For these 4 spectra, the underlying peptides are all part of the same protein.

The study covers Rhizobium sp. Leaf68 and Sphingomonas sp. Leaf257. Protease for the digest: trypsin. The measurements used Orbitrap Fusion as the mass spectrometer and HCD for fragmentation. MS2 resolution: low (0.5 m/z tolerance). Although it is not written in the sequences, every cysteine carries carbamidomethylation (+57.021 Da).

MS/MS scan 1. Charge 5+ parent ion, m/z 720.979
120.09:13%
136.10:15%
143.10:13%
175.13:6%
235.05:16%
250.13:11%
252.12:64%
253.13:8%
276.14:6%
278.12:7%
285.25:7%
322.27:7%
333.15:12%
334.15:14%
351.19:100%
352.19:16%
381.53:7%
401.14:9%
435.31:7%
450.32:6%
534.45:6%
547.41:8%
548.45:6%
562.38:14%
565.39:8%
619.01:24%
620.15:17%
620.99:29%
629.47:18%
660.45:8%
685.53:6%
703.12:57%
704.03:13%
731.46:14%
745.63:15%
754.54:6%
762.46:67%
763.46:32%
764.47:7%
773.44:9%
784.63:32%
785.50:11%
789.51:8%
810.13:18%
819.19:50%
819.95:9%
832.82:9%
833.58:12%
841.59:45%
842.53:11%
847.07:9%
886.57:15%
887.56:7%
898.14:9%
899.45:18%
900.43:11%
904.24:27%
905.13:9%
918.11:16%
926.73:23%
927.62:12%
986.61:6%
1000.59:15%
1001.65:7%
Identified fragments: 175.13 -> y1 | 322.27 -> y2 | 435.31 -> y3 | 762.46 -> y6 | 899.45 -> y7 | 450.32 -> y7^2 | 1000.59 -> y8 | 565.39 -> y9^2 | 629.47 -> y10^2 | 703.12 -> y11^2 | 784.63 -> y12^2 | 841.59 -> y13^2 | 898.14 -> y14^2 | 926.73 -> y15^2 | 252.12 -> b2 | 351.19 -> b3 | 547.41 -> b5 | 660.45 -> b6 | 731.46 -> b7 | 986.61 -> b10 | 562.38 -> b11^2 | 619.01 -> b12^2 | 754.54 -> b15^2 | 819.19 -> b16^2 | 904.24 -> b18^2 | 235.05 -> b2-NH3 | 334.15 -> b3-NH3 | 810.13 -> b16-H2O^2 | 333.15 -> b3-H2O or y5^2 | 120.09 -> imm(F) | 136.10 -> imm(Y) | 352.19 -> b3 13C | 763.46 -> y6 13C | 900.43 -> y7 13C | 1001.65 -> y8 13C
Ranking:
1. NHVPVLAIAAHIPSSEIGLNYFQETHPTELFR (99%)

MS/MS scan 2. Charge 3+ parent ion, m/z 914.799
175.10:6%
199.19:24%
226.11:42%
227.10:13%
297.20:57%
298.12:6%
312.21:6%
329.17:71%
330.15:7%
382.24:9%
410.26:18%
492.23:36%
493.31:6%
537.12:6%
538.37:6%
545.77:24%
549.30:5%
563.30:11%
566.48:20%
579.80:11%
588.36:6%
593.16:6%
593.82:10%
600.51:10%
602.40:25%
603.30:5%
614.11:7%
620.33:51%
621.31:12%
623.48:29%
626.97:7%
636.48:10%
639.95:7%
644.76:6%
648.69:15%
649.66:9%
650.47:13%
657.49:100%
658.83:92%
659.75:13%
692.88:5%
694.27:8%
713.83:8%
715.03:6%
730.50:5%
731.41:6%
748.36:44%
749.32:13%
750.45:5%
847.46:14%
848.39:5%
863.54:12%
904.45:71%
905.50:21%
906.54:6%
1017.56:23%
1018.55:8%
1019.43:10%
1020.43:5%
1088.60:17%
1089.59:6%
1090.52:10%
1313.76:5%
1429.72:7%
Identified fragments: 175.10 -> y1 | 329.17 -> y3 | 492.23 -> y4 | 563.30 -> y5 | 620.33 -> y6 | 748.36 -> y7 | 847.46 -> y8 | 904.45 -> y9 | 1017.56 -> y10 | 1088.60 -> y11 | 1313.76 -> y13 | 657.49 -> y13^2 | 713.83 -> y14^2 | 566.48 -> b11^2 | 623.48 -> b12^2 | 658.83 -> b13^2 | 1429.72 -> b14 | 863.54 -> b17^2 | 1090.52 -> b22^2 | 312.21 -> y3-NH3 | 731.41 -> y7-NH3 | 199.19 -> a2 | 493.31 -> y4 13C | 621.31 -> y6 13C | 848.39 -> y8 13C | 905.50 -> y9 13C | 1018.55 -> y10 13C | 1089.59 -> y11 13C
Ranking:
1. IIGSFNHGSM[+15.9949]ANALPQALGVQGAYPGR (99%)

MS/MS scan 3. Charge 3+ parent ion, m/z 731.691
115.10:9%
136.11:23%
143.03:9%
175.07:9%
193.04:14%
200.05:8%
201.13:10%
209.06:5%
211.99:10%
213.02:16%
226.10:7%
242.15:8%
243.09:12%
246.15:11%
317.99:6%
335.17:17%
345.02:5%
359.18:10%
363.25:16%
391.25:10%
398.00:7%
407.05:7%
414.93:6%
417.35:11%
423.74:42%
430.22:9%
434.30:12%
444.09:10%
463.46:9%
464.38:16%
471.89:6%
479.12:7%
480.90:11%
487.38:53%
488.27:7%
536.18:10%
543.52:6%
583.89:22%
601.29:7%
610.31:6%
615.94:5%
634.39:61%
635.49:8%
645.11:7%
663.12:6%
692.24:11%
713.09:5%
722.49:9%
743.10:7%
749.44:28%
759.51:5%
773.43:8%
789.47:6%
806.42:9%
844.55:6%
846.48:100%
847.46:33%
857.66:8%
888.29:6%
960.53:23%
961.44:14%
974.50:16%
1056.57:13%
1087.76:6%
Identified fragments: 175.07 -> y1 | 246.15 -> y2 | 359.18 -> y3 | 430.22 -> y4 | 487.38 -> y5 | 634.39 -> y6 | 749.44 -> y7 | 846.48 -> y8 | 423.74 -> y8^2 | 960.53 -> y9 | 480.90 -> y9^2 | 601.29 -> y11^2 | 645.11 -> y12^2 | 143.03 -> b2 | 200.05 -> b3 | 363.25 -> b4 | 692.24 -> b7 | 806.42 -> b8 | 974.50 -> b19^2 | 857.66 -> y16-H2O^2 | 115.10 -> a2 | 335.17 -> a4 | 434.30 -> a5 | 136.11 -> imm(Y) | 488.27 -> y5 13C | 635.49 -> y6 13C | 847.46 -> y8 13C | 961.44 -> y9 13C
Ranking:
1. AAGYVDDNVSLQNPDFGAIAR (99%)

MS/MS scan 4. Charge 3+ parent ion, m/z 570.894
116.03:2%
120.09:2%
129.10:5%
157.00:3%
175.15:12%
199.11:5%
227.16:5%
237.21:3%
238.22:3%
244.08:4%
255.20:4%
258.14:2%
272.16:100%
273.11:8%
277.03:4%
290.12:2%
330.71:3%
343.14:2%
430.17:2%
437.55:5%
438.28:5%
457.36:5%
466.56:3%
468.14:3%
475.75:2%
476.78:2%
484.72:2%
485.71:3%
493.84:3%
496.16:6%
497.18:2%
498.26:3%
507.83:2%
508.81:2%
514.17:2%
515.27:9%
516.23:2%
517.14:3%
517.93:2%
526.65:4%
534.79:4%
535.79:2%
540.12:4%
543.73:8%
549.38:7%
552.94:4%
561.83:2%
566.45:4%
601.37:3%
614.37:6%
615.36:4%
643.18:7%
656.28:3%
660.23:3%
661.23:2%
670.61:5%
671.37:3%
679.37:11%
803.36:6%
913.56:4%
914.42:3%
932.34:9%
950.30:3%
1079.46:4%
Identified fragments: 175.15 -> y1 | 272.16 -> y2 | 515.27 -> y4 | 614.37 -> y5 | 290.12 -> b2 | 514.17 -> b4 | 950.30 -> b7 | 475.75 -> b7^2 | 549.38 -> b8^2 | 496.16 -> b4-H2O | 932.34 -> b7-H2O | 120.09 -> imm(F) | 516.23 -> y4 13C
Ranking:
1. ECSHFCEM[+15.9949]VQDPR (99%)

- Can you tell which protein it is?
  Pyruvate dehydrogenase [ubiquinone] (poxB, A0ABU5LSY9, Sphingomonas sanguinis).

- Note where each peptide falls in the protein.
  NHVPVLAIAAHIPSSEIGLNYFQETHPTELFR (91-122), ECSHFCEMVQDPR (123-135), IIGSFNHGSMANALPQALGVQGAYPGR (401-427), AAGYVDDNVSLQNPDFGAIAR (474-494).

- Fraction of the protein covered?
  A total of 93 of 574 residues (16%).